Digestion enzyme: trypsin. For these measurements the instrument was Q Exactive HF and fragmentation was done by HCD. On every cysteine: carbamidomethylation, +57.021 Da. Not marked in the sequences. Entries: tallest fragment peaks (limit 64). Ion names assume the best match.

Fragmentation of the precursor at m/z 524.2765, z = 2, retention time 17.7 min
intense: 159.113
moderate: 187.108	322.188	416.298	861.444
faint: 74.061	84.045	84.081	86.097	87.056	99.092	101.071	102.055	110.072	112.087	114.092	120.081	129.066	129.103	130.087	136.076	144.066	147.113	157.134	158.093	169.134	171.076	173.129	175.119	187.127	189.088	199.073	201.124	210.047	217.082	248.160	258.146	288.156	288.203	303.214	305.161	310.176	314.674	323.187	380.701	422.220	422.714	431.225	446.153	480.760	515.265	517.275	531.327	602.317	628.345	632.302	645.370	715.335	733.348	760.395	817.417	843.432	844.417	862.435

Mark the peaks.
147.11 (y1 +K), 303.21 (y2 +R), 416.30 (y3 +I), 531.33 (y4 +D), 645.37 (y5 +N), 323.19 (y5(2+)), 760.40 (y6 +D), 380.70 (y6(2+)), 861.44 (y7 +T), 431.23 (y7(2+)), 480.76 (y8(2+) +V), 187.11 (b2 +SV), 288.16 (b3 +T), 129.10 (y1-H2O), 130.09 (y1-NH3), 628.35 (y5-NH3), 314.67 (y5-NH3(2+)), 843.43 (y7-H2O), 844.42 (y7-NH3), 422.22 (y7-H2O(2+)), 422.71 (y7-NH3(2+)), 159.11 (a2), 515.27 (p-H2O(2+)), 173.13 (int. VT-CO), 189.09 (int. TD-CO), 199.07 (int. TD-H2O), 201.12 (int. VT), 217.08 (int. TD), 446.15 (int. TDND), 74.06 (imm T), 84.08 (imm K-NH3), 86.10 (imm L/I), 87.06 (imm N), 112.09 (imm R-NH3)

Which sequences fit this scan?
SVTDNDIRK, probability 99%

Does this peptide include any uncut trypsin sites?
1 found, after R8.

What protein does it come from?
Transitional endoplasmic reticulum ATPase homolog 1 (cdc-48.1, P54811, Caenorhabditis elegans), residues 757 to 765; number of other genes with the same peptide: 1.

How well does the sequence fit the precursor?
Using the theoretical m/z of 524.2751, one obtains an error of +2.7 ppm.